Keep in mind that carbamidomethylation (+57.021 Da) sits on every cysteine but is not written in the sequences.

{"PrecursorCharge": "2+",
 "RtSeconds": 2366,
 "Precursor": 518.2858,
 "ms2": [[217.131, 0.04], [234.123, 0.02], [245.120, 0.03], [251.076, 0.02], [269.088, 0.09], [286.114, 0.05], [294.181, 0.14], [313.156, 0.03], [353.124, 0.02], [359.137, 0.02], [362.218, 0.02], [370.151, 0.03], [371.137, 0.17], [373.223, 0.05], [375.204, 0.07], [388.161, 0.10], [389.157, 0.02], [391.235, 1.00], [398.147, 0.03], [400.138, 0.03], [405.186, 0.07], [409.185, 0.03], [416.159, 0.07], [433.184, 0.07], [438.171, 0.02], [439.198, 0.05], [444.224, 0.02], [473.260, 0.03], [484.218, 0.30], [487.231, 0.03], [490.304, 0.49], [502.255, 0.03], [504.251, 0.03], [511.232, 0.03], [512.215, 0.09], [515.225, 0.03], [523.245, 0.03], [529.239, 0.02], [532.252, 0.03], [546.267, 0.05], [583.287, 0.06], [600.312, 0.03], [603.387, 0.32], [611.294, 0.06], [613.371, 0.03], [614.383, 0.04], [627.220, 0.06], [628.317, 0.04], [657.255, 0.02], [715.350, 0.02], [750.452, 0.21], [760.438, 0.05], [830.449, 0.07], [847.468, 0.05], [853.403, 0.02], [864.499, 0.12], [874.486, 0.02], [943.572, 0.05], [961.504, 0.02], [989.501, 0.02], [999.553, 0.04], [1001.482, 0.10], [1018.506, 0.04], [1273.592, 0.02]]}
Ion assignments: [(391.235, "y3"), (490.304, "y4"), (603.387, "y5"), (750.452, "y6"), (294.181, "y2"), (864.499, "y7"), (269.088, "b3-NH3"), (405.186, "a4"), (375.204, "internal-NFI"), (416.159, "b4-NH3"), (433.184, "b4"), (546.267, "b5"), (373.223, "y3-H2O"), (286.114, "b3"), (847.468, "y7-NH3"), (628.317, "b6-NH3"), (529.239, "b5-NH3")]
Call: GNNFIVPFK - 99%
PTMs: none
Chemical formula: C50H74N12O12
Monoisotopic mass: 1034.5549 Da
Precursor mass error: +2.1 ppm
Matched intensity: 58%
Observed mass: 1034.557 Da

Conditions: The biological source of the sample is Flavobacterium johnsoniae. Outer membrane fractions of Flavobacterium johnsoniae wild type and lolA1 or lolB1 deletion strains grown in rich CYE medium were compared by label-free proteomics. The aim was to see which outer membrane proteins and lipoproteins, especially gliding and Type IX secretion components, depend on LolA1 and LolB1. Enzyme: trypsin. The instrument used was timsTOF Pro.